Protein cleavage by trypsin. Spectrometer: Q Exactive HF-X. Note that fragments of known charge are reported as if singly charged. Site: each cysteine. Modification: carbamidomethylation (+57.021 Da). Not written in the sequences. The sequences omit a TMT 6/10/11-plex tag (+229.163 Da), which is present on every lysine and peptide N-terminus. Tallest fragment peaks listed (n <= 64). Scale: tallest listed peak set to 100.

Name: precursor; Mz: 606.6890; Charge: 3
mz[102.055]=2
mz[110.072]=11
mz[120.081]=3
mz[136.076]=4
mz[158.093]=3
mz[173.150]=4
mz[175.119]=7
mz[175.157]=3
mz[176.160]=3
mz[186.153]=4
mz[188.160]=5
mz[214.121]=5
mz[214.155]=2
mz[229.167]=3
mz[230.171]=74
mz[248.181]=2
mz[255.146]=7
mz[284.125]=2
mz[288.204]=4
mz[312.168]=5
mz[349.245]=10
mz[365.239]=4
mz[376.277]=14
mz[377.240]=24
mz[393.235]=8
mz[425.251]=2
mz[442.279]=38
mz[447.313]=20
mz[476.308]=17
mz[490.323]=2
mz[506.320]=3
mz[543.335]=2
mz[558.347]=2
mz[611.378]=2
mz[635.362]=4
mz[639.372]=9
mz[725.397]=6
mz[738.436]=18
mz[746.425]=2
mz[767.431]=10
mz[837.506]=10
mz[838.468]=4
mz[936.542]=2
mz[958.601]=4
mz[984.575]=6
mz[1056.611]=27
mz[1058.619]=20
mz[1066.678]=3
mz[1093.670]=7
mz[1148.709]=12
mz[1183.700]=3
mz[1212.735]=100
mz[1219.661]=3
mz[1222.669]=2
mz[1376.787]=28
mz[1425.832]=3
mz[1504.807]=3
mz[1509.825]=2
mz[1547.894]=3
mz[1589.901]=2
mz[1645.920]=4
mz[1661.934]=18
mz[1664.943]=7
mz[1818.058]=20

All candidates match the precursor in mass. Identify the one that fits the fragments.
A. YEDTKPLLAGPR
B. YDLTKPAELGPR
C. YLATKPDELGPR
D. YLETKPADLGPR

YLETKPADLGPR, listed as D. Totals of matched b and y ions: 3 for A, 5 for B, 6 for C and 10 for D.

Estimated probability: 0.99
Peak labels: 102.06 [immonium E] | 136.08 [immonium Y] | 158.09 [y1-17] | 175.12 [y1] | 230.17 [cleaved tag] | 255.15 [y2-17] | 284.13 [int PAD] | 312.17 [y3-17] | 365.24 [a1] | 393.24 [b1] | 425.25 [y4-17] | 442.28 [y4] | 506.32 [b2] | 635.36 [b3] | 725.40 [y7] | 1093.67 [b5] | 1183.70 [y9] | 1376.79 [b8] | 1425.83 [y11] | 1818.06 [prec]